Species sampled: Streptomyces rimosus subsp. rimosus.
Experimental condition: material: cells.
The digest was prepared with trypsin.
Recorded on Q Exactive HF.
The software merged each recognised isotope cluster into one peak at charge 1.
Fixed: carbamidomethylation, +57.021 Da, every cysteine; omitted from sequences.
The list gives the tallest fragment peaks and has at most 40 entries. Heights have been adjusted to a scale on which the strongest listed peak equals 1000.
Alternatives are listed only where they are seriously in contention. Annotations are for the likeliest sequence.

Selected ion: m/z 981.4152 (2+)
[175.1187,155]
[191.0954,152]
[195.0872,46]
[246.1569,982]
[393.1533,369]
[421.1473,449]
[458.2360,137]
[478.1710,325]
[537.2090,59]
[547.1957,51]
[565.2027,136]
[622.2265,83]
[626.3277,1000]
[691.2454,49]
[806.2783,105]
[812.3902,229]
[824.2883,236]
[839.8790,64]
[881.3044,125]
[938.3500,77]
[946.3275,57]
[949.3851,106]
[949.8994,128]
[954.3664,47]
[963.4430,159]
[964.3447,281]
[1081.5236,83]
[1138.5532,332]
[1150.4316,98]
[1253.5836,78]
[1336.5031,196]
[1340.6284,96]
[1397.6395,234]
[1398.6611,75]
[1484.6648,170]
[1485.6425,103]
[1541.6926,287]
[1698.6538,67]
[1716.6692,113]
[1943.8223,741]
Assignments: 175.1187 is y1; 246.1569 is y2; 458.2360 is y4; 626.3277 is y6; 812.3902 is y8; 1081.5236 is y11; 1138.5532 is y12; 1253.5836 is y13; 1340.6284 is y14; 1397.6395 is y15; 1484.6648 is y16; 1541.6926 is y17; 839.8790 is y18++; 421.1473 is b4; 478.1710 is b5; 565.2027 is b6; 622.2265 is b7; 824.2883 is b9; 881.3044 is b10; 1150.4316 is b13; 1336.5031 is b15; 1716.6692 is b19; 963.4430 is y10-NH3; 547.1957 is b6-H2O; 691.2454 is b8-H2O; 806.2783 is b9-H2O; 964.3447 is b11-H2O; 1698.6538 is b19-H2O; 393.1533 is a4; 537.2090 is a6; 195.0872 is internal-GH
Putative peptide: EN(-nh3)GHGSGSDGTPAGEPAPDAR - 70%
Observed mass: 1960.816 Da